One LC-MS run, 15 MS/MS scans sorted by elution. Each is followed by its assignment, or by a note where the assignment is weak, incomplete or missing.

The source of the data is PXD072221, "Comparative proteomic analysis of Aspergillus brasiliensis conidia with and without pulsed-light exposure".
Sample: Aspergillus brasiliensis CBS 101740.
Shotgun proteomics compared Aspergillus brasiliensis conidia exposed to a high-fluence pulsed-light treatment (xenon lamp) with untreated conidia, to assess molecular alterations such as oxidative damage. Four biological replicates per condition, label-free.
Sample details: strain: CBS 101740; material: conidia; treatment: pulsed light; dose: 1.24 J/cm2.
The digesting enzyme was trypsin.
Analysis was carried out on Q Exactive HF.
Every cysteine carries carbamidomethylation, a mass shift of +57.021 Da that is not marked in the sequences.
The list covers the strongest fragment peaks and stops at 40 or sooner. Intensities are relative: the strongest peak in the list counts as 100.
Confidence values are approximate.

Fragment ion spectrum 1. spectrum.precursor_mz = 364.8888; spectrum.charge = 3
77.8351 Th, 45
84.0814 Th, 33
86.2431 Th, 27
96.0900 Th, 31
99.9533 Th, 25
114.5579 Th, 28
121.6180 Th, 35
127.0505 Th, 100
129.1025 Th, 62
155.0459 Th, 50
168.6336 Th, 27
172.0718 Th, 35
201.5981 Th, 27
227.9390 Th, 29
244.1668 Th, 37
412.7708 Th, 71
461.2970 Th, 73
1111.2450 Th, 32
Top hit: GNPPNKLKPK (0.90)
Bond coverage: 3 of 9 | From protein: LTD domain-containing protein (ASPBRDRAFT_61553, A0A1L9V2F2) | Observed mass: 1091.645 Da
Peak identities: 84.0814: immonium K-NH3, 129.1025: y_1-H2O, 155.0459: b_2-NH3, 172.0718: b_2, 244.1668: y_2, 412.7708: y_7++, 461.2970: y_8++

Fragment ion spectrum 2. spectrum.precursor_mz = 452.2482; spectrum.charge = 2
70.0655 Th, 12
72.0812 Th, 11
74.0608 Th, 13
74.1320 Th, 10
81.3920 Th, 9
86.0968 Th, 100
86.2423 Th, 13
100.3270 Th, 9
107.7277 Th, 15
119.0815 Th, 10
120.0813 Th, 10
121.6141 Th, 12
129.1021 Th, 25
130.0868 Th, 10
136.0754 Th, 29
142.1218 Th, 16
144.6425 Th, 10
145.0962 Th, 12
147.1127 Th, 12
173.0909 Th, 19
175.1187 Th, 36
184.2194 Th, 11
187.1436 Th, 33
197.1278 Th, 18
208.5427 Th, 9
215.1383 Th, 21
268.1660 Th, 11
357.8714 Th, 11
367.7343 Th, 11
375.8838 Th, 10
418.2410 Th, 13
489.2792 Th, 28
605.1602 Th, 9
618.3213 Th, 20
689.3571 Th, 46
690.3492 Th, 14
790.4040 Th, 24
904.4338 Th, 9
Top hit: ITAEAAATR (0.99)
Bond coverage: 6 of 8 | From protein: Pyruvate decarboxylase (ASPBRDRAFT_116396, A0A1L9UWP5) | Observed mass: 902.482 Da
Peak identities: 74.0608: immonium T, 86.0968: immonium L/I, 145.0962: int TA-CO, 173.0909: int TA, 175.1187: y_1, 187.1436: a_2, 197.1278: b_2-H2O, 215.1383: b_2, 268.1660: b_3-H2O, 418.2410: y_4, 489.2792: y_5, 618.3213: y_6, 689.3571: y_7, 790.4040: y_8

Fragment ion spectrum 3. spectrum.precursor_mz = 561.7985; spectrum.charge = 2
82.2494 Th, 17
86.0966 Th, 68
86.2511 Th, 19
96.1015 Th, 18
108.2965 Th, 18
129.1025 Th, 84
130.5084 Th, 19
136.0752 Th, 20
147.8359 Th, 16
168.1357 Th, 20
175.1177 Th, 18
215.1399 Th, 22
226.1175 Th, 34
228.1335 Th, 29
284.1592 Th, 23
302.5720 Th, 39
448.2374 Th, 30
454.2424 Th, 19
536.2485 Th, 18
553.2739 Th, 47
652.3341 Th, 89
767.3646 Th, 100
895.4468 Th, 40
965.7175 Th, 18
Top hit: LNKDVQSYR (0.99)
Bond coverage: 5 of 8 | From protein: 40S ribosomal protein S25 (ASPBRDRAFT_39634, A0A1L9US89) | Observed mass: 1121.582 Da
Peak identities: 86.0966: immonium L/I, 136.0752: immonium Y, 175.1177: y_1, 228.1335: b_2, 448.2374: y_7++, 536.2485: y_4-NH3, 553.2739: y_4, 652.3341: y_5, 767.3646: y_6, 895.4468: y_7

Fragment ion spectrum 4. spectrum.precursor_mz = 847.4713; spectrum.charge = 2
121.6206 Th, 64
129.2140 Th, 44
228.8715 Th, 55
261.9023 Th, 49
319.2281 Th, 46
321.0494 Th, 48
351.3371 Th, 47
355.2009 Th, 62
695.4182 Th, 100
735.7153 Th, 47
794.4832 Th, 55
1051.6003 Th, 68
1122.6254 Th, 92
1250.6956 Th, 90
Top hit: VATTAQAQEVHAAIRK (0.90)
Bond coverage: 4 of 15 | From protein: Triosephosphate isomerase (ASPBRDRAFT_165916, A0A1L9UZR2) | Observed mass: 1692.928 Da
Peak identities: 355.2009: b_4-H2O, 695.4182: y_6, 1051.6003: y_9, 1122.6254: y_10, 1250.6956: y_11

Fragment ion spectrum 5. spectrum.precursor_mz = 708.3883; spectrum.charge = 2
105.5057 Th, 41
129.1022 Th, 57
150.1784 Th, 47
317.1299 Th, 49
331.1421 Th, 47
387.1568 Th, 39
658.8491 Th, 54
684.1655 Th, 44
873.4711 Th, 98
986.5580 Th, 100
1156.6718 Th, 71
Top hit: VCGLIVNKDIER (0.90)
Bond coverage: 5 of 11 | From protein: ABC transporter domain-containing protein (ASPBRDRAFT_29354, A0A1L9UKX1) | Observed mass: 1414.762 Da
Peak identities: 317.1299: b_3, 331.1421: int CGL, 658.8491: y_11++, 873.4711: y_7, 986.5580: y_8, 1156.6718: y_10

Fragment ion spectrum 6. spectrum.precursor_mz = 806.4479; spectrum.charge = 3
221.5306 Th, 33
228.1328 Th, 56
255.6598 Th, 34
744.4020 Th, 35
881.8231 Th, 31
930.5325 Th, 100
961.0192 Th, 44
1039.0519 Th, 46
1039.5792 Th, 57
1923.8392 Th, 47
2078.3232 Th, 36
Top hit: INLGVGAYRDDKGKPYVLPSVR (0.60); other (0.40)
Observed mass: 2416.322 Da
Peak identities: 228.1328: b_2, 744.4020: b_14++, 930.5325: y_8, 961.0192: y_17++, 1039.0519: y_19++

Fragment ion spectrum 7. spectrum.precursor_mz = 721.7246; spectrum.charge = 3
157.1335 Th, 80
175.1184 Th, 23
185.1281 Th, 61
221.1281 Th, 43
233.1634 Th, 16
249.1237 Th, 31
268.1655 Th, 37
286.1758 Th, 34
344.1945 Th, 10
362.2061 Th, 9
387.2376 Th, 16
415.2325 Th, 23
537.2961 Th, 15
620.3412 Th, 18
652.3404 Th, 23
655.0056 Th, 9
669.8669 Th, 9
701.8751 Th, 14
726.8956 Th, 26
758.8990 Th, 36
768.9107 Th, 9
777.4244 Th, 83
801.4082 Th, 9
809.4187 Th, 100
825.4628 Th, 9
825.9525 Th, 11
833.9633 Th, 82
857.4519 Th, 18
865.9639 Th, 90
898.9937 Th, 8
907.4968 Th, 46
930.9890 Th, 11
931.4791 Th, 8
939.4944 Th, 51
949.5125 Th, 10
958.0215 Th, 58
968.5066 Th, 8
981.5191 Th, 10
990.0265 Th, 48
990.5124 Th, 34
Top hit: ALTFLTNVTEKAEAVPM(ox)RR (0.99)
Bond coverage: 9 of 18 | From protein: Large ribosomal subunit protein uL22 (ASPBRDRAFT_63028, A0A1L9URT7) | Observed mass: 2162.152 Da
Peak identities: 157.1335: a_2, 175.1184: y_1, 185.1281: b_2, 221.1281: int TF-CO, 249.1237: int TF, 268.1655: b_3-H2O, 286.1758: b_3, 344.1945: int LTF-H2O, 362.2061: int LTF, 415.2325: b_4-H2O, 537.2961: y_9++, 620.3412: y_11-CH4SO++, 652.3404: y_11++, 701.8751: y_12++, 726.8956: y_13-CH4SO++, 758.8990: y_13++, 777.4244: y_14-CH4SO++, 809.4187: y_14++, 833.9633: y_15-CH4SO++, 857.4519: y_15-NH3++, 865.9639: y_15++, 907.4968: y_16-CH4SO++, 930.9890: y_16-NH3++, 939.4944: y_16++, 958.0215: y_17-CH4SO++, 990.0265: y_17++

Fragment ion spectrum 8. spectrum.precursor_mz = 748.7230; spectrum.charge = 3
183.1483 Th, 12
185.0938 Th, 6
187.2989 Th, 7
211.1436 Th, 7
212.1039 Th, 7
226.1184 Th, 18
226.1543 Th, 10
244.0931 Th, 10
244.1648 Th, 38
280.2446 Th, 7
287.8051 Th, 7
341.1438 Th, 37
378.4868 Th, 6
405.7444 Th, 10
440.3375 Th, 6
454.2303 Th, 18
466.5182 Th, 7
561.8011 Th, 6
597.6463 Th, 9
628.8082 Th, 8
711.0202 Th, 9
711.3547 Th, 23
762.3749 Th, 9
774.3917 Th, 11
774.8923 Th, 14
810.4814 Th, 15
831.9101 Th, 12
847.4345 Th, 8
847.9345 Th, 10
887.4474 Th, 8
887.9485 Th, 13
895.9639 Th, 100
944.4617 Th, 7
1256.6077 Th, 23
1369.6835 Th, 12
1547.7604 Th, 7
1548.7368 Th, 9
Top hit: LPQDPPNLLSEDDERPALPK (0.90)
Bond coverage: 10 of 19 | From protein: Cytoskeleton assembly control protein Sla2 (ASPBRDRAFT_61705, A0A1L9V320) | Observed mass: 2243.147 Da
Peak identities: 183.1483: a_2, 211.1436: b_2, 212.1039: int PN, 226.1184: int PQ, 226.1543: y_2-H2O, 244.0931: int QD, 244.1648: y_2, 341.1438: int PQD, 405.7444: y_7++, 454.2303: b_4, 628.8082: y_11++, 711.0202: y_19+++, 762.3749: b_7, 810.4814: y_7, 847.4345: y_15++, 847.9345: y_15++ isotope, 887.4474: y_16-NH3++, 887.9485: y_16-NH3++ isotope, 895.9639: y_16++, 944.4617: b_17++, 1256.6077: y_11, 1369.6835: y_12

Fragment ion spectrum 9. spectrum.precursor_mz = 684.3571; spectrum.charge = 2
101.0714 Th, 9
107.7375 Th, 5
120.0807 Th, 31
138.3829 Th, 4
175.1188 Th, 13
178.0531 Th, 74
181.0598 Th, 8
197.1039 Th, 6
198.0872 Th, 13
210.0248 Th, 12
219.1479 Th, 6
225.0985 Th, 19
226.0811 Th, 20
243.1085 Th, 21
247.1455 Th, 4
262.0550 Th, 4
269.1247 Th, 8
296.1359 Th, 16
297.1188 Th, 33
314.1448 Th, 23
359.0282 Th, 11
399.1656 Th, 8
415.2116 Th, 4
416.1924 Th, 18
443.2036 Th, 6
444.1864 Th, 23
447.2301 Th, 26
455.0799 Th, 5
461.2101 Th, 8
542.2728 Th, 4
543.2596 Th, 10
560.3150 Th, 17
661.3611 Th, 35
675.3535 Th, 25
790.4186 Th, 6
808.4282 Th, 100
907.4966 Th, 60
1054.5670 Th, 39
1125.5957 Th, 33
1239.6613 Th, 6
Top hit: QNAFVFTIGSQR (0.99)
Bond coverage: 8 of 11 | From protein: Catalase (ASPBRDRAFT_35995, A0A1L9UYS1) | Observed mass: 1366.700 Da
Peak identities: 101.0714: a_1, 120.0807: immonium F, 175.1188: y_1, 219.1479: int FV-CO, 225.0985: b_2-H2O, 226.0811: b_2-NH3, 243.1085: b_2, 247.1455: int FV, 296.1359: b_3-H2O, 297.1188: b_3-NH3, 314.1448: b_3, 443.2036: b_4-H2O, 444.1864: b_4-NH3, 447.2301: y_4, 461.2101: b_4, 542.2728: b_5-H2O, 543.2596: b_5-NH3, 560.3150: y_5, 661.3611: y_6, 675.3535: precursor-H2O++, 790.4186: y_7-H2O, 808.4282: y_7, 907.4966: y_8, 1054.5670: y_9, 1125.5957: y_10

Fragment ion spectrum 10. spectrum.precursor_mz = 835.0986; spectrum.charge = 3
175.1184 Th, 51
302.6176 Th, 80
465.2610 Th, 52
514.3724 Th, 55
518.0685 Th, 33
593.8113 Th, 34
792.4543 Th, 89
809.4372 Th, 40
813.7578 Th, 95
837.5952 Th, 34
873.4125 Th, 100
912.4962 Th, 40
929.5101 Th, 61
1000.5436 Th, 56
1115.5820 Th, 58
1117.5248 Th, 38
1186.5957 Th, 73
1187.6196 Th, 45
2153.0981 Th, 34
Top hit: AQM(ox)RQELPFSLADAHYDLLIR (0.90)
Bond coverage: 9 of 20 | From protein: Nephrocystin 3-like N-terminal domain-containing protein (ASPBRDRAFT_162737, A0A1L9U5M6) | Observed mass: 2502.274 Da
Peak identities: 175.1184: y_1, 465.2610: y_7++, 514.3724: y_4, 593.8113: y_10++, 792.4543: y_6, 813.7578: precursor-CH4SO+++, 873.4125: b_7, 912.4962: y_7-NH3, 929.5101: y_7, 1000.5436: y_8, 1115.5820: y_9, 1117.5248: b_9, 1186.5957: y_10

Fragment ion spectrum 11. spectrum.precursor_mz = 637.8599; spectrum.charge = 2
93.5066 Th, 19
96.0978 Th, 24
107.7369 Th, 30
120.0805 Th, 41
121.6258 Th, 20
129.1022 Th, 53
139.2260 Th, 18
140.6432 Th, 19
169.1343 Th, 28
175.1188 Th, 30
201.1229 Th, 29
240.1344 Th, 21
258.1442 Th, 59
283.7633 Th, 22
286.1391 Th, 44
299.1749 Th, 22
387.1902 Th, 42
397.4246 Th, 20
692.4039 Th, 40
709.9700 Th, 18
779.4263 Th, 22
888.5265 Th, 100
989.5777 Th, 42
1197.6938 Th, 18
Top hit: (ac)-SGVTPVAVYALR (0.90)
Bond coverage: 4 of 11 | From protein: FK506-binding protein (ASPBRDRAFT_142141, A0A1L9V1Y0) | Observed mass: 1273.705 Da
Peak identities: 175.1188: y_1, 201.1229: int VT, 258.1442: a_3, 286.1391: b_3, 387.1902: b_4, 692.4039: y_6, 888.5265: y_8, 989.5777: y_9

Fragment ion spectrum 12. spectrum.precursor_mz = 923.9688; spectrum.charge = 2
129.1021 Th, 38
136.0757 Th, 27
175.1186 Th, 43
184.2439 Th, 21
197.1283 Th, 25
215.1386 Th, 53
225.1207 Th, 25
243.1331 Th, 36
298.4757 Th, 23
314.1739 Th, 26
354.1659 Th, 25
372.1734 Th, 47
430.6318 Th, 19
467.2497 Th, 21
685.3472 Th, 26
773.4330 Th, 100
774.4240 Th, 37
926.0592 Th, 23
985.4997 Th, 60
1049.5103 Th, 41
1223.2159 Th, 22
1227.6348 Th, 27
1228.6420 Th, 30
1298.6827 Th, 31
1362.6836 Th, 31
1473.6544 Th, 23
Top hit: EIELAEIEM(ox)PGLMSIR (0.90)
Bond coverage: 7 of 15 | From protein: Adenosylhomocysteinase (ASPBRDRAFT_523937, A0A1L9UR08) | Observed mass: 1845.923 Da
Peak identities: 175.1186: y_1, 215.1386: a_2, 225.1207: b_2-H2O, 243.1331: b_2, 354.1659: b_3-H2O, 372.1734: b_3, 467.2497: b_4-H2O, 685.3472: b_6, 773.4330: y_7, 1049.5103: y_9, 1227.6348: y_11-CH4SO, 1228.6420: y_11-CH4SO isotope, 1298.6827: y_12-CH4SO, 1362.6836: y_12

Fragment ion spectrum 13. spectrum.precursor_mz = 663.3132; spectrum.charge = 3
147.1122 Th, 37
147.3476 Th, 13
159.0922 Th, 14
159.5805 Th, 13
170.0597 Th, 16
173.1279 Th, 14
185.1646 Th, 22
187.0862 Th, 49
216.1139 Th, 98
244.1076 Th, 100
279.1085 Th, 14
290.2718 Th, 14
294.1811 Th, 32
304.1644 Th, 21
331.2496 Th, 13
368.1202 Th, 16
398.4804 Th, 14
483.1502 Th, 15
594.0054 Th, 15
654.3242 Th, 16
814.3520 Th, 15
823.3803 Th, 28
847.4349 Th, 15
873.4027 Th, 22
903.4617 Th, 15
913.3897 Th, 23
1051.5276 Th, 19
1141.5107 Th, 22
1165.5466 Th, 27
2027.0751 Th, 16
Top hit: GWVIDDHDFAVEFYFK (0.90)
Bond coverage: 5 of 15 | From protein: EthD domain-containing protein (ASPBRDRAFT_164061, A0A1L9U3Z6) | Observed mass: 1986.918 Da
Peak identities: 147.1122: y_1, 159.0922: immonium W, 216.1139: a_2, 244.1076: b_2, 294.1811: y_2, 368.1202: int DDH, 483.1502: int DDHD, 823.3803: b_7, 903.4617: y_7, 1165.5466: y_9

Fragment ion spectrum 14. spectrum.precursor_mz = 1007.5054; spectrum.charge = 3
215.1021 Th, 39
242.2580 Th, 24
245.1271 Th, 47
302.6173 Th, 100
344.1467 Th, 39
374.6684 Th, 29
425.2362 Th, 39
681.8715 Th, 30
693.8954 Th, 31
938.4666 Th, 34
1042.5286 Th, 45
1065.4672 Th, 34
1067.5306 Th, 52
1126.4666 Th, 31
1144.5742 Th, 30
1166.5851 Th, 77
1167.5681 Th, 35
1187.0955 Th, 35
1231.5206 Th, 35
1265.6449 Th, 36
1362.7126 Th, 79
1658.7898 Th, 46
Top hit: DVESWPFKVVDQGGNPVVEVEYLGETK (0.90)
Bond coverage: 7 of 26 | From protein: Endoplasmic reticulum chaperone BIP (ASPBRDRAFT_42852, A0A1L9UIM5) | Observed mass: 3019.494 Da
Peak identities: 215.1021: b_2, 245.1271: int PF, 344.1467: b_3, 425.2362: int PVVE, 681.8715: y_12++, 938.4666: y_8, 1067.5306: y_9, 1166.5851: y_10, 1265.6449: y_11, 1362.7126: y_12, 1658.7898: b_15

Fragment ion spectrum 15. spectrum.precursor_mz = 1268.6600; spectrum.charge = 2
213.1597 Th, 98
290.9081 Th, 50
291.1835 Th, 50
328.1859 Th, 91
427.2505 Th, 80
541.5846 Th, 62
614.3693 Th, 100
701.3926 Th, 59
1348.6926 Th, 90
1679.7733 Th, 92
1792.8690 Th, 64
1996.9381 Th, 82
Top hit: VLVDIGFLSDEGSEFLNSPIAWK (0.90)
Bond coverage: 8 of 22 | From protein: Saccharopine dehydrogenase [NADP(+), L-glutamate-forming] (ASPBRDRAFT_75673, A0A1L9UHD6) | Observed mass: 2535.305 Da
Peak identities: 213.1597: b_2, 328.1859: int LVD, 427.2505: b_4, 614.3693: y_5, 701.3926: y_6, 1348.6926: y_12, 1679.7733: y_15, 1792.8690: y_16, 1996.9381: y_18